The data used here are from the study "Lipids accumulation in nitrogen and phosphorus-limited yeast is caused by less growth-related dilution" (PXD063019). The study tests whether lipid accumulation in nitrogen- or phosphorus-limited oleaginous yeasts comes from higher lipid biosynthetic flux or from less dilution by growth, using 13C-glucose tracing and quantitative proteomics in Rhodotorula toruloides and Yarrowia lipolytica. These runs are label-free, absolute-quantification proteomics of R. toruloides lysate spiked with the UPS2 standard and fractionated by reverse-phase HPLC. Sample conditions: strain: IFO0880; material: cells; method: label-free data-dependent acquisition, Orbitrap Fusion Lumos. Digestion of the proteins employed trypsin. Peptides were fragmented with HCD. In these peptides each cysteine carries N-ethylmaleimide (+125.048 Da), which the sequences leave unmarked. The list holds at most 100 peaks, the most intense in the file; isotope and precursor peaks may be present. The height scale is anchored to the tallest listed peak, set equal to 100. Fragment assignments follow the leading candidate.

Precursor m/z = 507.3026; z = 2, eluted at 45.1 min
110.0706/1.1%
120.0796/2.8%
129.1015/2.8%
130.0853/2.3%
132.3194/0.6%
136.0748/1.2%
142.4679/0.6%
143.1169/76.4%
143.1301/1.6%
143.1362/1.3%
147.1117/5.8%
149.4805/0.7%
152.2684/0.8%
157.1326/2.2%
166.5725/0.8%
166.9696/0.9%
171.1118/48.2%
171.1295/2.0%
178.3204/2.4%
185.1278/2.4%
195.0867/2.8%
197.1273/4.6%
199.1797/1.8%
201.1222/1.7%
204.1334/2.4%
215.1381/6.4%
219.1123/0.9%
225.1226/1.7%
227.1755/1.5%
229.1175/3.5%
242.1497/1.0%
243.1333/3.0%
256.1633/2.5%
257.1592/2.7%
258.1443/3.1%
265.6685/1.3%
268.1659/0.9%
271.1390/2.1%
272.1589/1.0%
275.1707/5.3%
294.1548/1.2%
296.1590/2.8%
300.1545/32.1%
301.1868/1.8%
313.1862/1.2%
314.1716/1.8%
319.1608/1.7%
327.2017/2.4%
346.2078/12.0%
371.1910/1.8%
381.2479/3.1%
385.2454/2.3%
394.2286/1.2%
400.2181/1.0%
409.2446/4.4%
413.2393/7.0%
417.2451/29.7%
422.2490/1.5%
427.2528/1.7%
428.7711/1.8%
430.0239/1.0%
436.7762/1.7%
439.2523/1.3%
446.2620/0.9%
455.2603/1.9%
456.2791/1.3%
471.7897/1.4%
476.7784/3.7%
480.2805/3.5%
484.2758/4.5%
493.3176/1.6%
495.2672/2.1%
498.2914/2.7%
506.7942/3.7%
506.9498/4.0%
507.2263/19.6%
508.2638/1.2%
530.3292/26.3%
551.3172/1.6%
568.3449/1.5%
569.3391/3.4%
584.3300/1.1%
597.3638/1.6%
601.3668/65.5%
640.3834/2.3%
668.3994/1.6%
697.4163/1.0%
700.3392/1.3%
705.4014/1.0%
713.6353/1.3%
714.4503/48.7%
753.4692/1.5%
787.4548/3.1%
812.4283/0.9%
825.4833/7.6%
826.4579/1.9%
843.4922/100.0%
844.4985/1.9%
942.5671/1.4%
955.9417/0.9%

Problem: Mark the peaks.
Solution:
mz,ion
129.1015,y1-H2O
130.0853,y1-NH3
147.1117,y1
215.1381,a2
225.1226,b2-H2O
242.1497,GIA internal
243.1333,b2
265.6685,y5++
272.1589,a3
300.1545,b3
301.1868,y6++
385.2454,a4
413.2393,b4
456.2791,a5
484.2758,b5
530.3292,y5
601.3668,y6
714.4503,y7

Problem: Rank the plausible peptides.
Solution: ELGIANVAVK - fairly confident, 90%

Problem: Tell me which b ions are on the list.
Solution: b2, b3, b4 and b5.

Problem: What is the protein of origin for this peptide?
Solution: BY PROTMAP: gi|472582241|gb|EMS19937.1| RanBP1 domain containing protein [Rhodosporidium toruloides NP11] gi|647399656|emb|CDR44554.1| RHTO0S09e06150g1_1 [Rhodosporidium toruloides] (FGENESH: predicted gene_11.90, A0A0K3CLA5, Rhodotorula toruloides), residues 736 to 745 (not unique: other genes encoding it, 1).

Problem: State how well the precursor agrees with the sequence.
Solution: That is an error of -1.0 ppm, since the calculated m/z is 507.3031.

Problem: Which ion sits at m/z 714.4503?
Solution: The peak at m/z 714.4503 is the ion y7, which here means the last 7 residues (IANVAVK), charge 1+.